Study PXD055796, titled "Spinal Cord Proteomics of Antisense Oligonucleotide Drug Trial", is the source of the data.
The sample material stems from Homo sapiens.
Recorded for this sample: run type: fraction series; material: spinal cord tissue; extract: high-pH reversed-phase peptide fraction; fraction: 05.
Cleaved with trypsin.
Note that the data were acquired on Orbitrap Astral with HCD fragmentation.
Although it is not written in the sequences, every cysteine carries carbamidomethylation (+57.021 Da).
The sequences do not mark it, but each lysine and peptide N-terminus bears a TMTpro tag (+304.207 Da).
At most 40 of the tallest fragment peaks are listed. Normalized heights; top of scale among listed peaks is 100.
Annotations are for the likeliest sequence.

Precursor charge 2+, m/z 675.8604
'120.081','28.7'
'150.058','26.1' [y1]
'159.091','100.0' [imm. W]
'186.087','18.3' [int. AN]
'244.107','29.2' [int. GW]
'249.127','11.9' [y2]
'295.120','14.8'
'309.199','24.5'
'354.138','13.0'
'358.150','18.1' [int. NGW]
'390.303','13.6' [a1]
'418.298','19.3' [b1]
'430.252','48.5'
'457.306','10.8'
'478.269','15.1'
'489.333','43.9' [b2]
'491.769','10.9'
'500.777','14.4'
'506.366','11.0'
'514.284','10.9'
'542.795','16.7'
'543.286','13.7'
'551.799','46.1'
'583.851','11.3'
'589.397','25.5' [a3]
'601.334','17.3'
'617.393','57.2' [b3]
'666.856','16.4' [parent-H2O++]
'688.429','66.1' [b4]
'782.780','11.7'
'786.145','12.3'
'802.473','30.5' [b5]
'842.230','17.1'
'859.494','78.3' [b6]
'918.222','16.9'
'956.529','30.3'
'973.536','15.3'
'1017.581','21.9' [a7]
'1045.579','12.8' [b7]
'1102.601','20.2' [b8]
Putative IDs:
* LAQANGWGVM	99%
Formula: C54[13C]7H96N14[15N]2O16S
Mass error: -1.8 ppm
Share of listed intensity explained: 60%
Species: Homo sapiens
Precursor neutral mass: 1349.706 Da
Specificity: one end was not made by the enzyme
Order not fixed by the main ion series: none